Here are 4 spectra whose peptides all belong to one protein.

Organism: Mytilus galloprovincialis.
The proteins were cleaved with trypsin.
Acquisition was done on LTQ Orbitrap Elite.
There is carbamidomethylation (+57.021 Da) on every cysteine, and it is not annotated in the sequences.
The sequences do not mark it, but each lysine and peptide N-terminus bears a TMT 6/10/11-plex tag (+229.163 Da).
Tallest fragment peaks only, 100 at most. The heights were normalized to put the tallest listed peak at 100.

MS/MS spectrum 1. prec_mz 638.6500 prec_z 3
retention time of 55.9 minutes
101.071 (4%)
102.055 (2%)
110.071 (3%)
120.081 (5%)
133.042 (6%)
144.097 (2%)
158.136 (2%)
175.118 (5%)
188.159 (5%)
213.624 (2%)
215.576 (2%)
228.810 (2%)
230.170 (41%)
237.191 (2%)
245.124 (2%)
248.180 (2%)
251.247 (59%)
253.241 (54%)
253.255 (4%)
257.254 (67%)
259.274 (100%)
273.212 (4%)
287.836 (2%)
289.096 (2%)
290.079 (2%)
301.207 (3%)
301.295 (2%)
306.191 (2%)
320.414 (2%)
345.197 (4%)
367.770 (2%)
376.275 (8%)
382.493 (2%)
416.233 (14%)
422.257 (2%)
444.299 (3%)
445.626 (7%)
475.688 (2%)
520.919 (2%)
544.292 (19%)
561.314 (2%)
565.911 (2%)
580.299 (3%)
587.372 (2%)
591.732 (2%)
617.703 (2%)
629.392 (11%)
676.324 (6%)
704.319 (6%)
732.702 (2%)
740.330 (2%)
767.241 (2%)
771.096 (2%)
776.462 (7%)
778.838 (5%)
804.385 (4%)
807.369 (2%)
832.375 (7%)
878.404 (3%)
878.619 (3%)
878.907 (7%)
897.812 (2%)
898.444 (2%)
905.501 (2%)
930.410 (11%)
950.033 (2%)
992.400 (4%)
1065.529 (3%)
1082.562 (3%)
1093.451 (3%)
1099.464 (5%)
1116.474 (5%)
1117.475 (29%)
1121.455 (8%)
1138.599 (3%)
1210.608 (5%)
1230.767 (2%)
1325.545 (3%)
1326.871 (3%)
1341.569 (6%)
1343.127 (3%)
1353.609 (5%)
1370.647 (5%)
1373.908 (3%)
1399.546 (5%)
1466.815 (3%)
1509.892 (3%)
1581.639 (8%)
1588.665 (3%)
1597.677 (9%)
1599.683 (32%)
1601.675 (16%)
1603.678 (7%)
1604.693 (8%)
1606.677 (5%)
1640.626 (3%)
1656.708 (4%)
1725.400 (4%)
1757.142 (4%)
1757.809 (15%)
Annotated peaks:
376.275  y1
1082.562  y6
1210.608  y7
1370.647  y8
807.369  y10++
301.207  b1
416.233  b2
544.292  b3
704.319  b4
832.375  b5
992.400  b6
1121.455  b7
629.392  y3-NH3
776.462  y4-NH3
905.501  y5-NH3
1065.529  y6-NH3
1353.609  y8-NH3
273.212  a1
676.324  a4
804.385  a5
1093.451  a7
101.071  imm Q
102.055  imm E
120.081  imm F
133.042  imm C(cam)
230.170  cleaved tag
Leading candidate: ADQCQCEFNRK
Confidence: near certain
Also possible: none

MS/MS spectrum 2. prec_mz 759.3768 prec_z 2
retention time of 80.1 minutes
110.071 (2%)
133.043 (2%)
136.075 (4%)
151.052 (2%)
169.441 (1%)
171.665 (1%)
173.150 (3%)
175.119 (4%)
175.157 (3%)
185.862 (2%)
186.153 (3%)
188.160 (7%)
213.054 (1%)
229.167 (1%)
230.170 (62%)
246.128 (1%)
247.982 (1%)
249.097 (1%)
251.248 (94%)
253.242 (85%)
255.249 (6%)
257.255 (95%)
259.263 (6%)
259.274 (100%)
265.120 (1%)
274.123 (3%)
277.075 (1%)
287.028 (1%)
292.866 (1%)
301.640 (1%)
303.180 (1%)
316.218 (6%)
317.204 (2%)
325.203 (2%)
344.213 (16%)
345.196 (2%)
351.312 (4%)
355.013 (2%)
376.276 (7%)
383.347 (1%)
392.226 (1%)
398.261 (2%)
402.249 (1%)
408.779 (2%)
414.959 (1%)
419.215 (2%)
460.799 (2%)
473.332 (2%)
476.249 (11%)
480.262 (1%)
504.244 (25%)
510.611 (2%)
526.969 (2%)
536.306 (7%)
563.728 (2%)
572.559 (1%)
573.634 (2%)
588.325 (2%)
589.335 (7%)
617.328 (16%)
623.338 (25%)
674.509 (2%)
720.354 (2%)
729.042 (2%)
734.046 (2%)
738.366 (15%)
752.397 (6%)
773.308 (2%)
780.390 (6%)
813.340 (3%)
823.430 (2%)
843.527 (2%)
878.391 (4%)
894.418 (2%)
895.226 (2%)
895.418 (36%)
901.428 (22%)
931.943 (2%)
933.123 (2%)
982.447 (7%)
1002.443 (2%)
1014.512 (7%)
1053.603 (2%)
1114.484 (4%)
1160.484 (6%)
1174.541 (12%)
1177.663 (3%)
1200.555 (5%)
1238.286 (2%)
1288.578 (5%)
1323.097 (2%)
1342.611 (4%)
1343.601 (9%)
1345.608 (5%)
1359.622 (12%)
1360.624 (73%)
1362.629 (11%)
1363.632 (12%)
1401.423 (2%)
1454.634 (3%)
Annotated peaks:
376.276  y1
536.306  y2
623.338  y3
738.366  y4
901.428  y5
1014.512  y6
1174.541  y7
344.213  b1
504.244  b2
617.328  b3
780.390  b4
895.418  b5
982.447  b6
720.354  y4-H2O
878.391  b5-NH3
316.218  a1
476.249  a2
589.335  a3
752.397  a4
133.043  imm C(cam)
136.075  imm Y
230.170  cleaved tag
Leading candidate: NCLYDSCK
Confidence: near certain
Also possible: none

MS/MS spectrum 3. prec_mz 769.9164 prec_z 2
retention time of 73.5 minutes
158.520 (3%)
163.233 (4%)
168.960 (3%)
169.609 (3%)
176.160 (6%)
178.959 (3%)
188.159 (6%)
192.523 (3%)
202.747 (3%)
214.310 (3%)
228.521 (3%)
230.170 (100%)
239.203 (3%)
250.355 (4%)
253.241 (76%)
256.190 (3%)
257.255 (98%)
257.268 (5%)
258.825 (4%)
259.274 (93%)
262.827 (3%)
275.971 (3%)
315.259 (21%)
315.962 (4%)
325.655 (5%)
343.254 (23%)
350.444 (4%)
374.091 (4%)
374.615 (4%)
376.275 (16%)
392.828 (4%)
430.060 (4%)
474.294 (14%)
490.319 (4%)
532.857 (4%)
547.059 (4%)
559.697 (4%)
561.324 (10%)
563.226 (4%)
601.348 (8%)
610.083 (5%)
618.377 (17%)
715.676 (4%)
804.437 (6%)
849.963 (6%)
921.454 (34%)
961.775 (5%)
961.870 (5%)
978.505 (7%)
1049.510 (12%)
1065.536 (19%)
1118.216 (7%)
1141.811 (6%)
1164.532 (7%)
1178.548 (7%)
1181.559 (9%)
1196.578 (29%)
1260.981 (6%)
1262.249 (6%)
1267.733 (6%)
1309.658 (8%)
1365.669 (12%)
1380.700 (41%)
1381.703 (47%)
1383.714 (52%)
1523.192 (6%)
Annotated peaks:
376.275  y1
490.319  y2
618.377  y3
804.437  y5
978.505  y7
1065.536  y8
1196.578  y9
343.254  b1
474.294  b2
561.324  b3
921.454  b7
1049.510  b8
601.348  y3-NH3
315.259  a1
230.170  cleaved tag
Leading candidate: IMSSSADQNK
Confidence: near certain
Also possible: none

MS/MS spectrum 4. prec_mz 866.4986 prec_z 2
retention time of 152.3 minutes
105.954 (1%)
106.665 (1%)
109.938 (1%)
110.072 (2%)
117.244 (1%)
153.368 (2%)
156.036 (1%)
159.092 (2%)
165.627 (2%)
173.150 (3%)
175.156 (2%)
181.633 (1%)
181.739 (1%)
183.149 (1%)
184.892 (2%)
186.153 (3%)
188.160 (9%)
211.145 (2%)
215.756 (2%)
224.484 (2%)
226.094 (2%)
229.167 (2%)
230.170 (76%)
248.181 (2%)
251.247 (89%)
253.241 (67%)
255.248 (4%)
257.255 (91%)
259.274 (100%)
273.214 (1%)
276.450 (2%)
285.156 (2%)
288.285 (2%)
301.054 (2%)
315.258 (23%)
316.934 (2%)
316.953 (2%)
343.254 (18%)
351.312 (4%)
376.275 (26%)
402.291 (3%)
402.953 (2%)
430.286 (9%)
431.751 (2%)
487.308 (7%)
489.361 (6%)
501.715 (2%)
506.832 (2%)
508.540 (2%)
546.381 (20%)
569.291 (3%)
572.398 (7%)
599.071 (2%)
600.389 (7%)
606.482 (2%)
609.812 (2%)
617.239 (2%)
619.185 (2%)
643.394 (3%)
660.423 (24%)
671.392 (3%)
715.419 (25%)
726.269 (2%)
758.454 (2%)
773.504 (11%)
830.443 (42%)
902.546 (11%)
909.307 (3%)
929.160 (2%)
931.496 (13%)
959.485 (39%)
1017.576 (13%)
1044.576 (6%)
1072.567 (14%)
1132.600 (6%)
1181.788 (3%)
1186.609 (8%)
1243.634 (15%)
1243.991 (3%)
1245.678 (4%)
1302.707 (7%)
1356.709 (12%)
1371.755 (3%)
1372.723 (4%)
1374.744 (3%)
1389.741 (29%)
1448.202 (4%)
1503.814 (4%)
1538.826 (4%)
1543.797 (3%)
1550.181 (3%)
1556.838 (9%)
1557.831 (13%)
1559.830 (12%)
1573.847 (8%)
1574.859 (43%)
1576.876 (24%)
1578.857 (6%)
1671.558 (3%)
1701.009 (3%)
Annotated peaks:
376.275  y1
489.361  y2
546.381  y3
660.423  y4
773.504  y5
902.546  y6
1017.576  y7
1132.600  y8
1245.678  y9
1302.707  y10
1389.741  y11
343.254  b1
430.286  b2
487.308  b3
600.389  b4
715.419  b5
830.443  b6
959.485  b7
1072.567  b8
1186.609  b9
1243.634  b10
1356.709  b11
643.394  y4-NH3
1372.723  y11-NH3
315.258  a1
402.291  a2
572.398  a4
931.496  a7
1044.576  a8
285.156  int(ING)
230.170  cleaved tag
Leading candidate: ISGLDDEINGLK
Confidence: near certain
Also possible: none

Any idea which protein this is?
SCO-spondin (MGAL_10B040589, A0A8B6DPQ0).